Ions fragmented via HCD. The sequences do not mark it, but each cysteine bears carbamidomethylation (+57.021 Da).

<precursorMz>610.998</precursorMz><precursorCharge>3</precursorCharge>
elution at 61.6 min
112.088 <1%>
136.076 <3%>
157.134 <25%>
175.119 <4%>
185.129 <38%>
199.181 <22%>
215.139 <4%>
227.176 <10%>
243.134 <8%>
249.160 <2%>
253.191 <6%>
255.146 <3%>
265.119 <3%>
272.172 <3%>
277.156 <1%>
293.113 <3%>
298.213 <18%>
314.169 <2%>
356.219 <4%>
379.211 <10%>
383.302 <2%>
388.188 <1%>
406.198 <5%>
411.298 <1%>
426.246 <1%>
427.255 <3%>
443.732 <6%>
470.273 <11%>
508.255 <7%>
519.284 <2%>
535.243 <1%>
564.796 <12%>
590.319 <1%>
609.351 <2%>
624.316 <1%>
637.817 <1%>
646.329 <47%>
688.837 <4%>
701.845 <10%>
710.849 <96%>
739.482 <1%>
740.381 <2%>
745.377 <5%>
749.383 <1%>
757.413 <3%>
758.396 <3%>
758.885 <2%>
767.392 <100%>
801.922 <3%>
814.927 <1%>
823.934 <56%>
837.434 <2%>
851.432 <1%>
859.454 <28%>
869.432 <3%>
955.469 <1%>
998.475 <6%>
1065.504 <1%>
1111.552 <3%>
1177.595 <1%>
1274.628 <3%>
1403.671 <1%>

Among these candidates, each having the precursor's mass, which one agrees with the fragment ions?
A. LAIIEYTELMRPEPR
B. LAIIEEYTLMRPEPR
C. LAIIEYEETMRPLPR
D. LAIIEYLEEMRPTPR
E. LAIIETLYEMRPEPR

D
The b and y ions that match come to 12 for A, 11 for B, 11 for C, 16 for D and 11 for E.

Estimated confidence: 0.99
Ion assignments: 175.119: y1 | 272.172: y2 | 470.273: y4 | 757.413: y6 | 379.211: y6^2 | 443.732: y7^2 | 508.255: y8^2 | 564.796: y9^2 | 646.329: y10^2 | 710.849: y11^2 | 767.392: y12^2 | 823.934: y13^2 | 859.454: y14^2 | 185.129: b2 | 298.213: b3 | 411.298: b4 | 255.146: y2-NH3 | 609.351: y5-NH3 | 869.432: y7-NH3 | 998.475: y8-NH3 | 1111.552: y9-NH3 | 1274.628: y10-NH3 | 637.817: y10-NH3^2 | 1403.671: y11-NH3 | 701.845: y11-H2O^2 | 758.885: y12-NH3^2 | 814.927: y13-H2O^2 | 157.134: a2 | 383.302: a4 | 199.181: int. II-CO | 215.139: int. IE-CO | 227.176: int. II | 243.134: int. IE | 249.160: int. YL-CO | 265.119: int. EY-CO | 277.156: int. YL | 293.113: int. EY | 356.219: int. IIE | 388.188: int. IEY-H2O | 406.198: int. IEY | 427.255: int. AIIE | 519.284: int. IIEY | 535.243: int. EYLE | 112.088: imm(R-NH3) | 136.076: imm(Y)